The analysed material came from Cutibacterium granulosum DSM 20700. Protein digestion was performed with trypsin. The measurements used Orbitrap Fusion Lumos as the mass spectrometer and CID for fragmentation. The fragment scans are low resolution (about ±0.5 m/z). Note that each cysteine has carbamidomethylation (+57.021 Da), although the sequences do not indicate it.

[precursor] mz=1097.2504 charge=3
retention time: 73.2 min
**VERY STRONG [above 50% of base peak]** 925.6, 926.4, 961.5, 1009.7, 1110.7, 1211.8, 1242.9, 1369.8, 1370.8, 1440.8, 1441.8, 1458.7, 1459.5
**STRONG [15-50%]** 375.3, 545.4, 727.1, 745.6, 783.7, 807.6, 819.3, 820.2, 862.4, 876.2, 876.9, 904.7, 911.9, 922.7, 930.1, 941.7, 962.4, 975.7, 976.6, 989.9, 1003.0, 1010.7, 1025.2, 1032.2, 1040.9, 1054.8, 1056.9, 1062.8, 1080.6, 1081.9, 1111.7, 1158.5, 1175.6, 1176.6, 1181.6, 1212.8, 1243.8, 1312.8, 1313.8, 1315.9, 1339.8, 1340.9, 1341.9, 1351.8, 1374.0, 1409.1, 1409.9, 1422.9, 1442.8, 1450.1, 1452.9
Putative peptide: LPWLEQHAPGLPIIANVAGTTTSDYVAVAER (prob. 0.99)
Elemental formula: C149H233N39O45
Calculated monoisotopic mass: 3288.7143 Da
Error: +4.6 ppm
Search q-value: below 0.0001
From protein: Dihydroorotate dehydrogenase (pyrD, U1GJR2)
Location: 87-117
Taxon: Cutibacterium granulosum
Neutral mass: 3288.729 Da
Residues whose order the peaks leave open: L1-A8, P9-L11, Y25-V26, A29-R31
Peak annotations: 375.3 = y3, 545.4 = y5, 807.6 = y7, 922.7 = y8, 1009.7 = y9, 1110.7 = y10, 1211.8 = y11, 1312.8 = y12, 1369.8 = y13, 1440.8 = y14, 1158.5 = y23 2+, 975.7 = b8, 1242.9 = b11, 1339.8 = b12, 1452.9 = b13, 727.1 = b13 2+, 783.7 = b14 2+, 819.3 = b15 2+, 876.2 = b16 2+, 925.6 = b17 2+, 961.5 = b18 2+, 989.9 = b19 2+, 1409.1 = b27 2+, 1458.7 = b28 2+, 1351.8 = y13-H2O, 1422.9 = y14-H2O, 1054.8 = b9-H2O, 976.6 = b8 iso1, 1010.7 = y9 iso1, 1111.7 = y10 iso1, 1212.8 = y11 iso1, 1243.8 = b11 iso1, 1313.8 = y12 iso1, 1370.8 = y13 iso1, 1441.8 = y14 iso1